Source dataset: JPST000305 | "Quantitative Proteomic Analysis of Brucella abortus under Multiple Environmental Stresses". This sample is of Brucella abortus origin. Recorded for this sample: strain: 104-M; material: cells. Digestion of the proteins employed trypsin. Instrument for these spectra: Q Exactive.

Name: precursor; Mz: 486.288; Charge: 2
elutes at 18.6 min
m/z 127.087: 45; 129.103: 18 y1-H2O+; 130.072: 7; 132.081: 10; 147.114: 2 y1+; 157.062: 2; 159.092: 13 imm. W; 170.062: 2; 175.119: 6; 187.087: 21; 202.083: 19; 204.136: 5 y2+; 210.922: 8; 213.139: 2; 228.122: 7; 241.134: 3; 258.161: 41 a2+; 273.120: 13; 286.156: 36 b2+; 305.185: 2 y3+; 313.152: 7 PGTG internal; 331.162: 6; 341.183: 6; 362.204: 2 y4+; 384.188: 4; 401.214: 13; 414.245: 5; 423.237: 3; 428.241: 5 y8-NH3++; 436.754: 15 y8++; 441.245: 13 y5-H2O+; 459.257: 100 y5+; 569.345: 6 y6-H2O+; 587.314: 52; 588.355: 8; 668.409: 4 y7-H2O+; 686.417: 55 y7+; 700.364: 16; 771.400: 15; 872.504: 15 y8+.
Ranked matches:
  VWVKPGTGK [very high]
Mods: none | Elemental formula: C46H74N12O11 | Intensity explained: 55% | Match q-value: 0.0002 | Protein: Small ribosomal subunit protein uS9 (rpsI, Q57DW2) | Order not fixed by the main ion series: V3-K4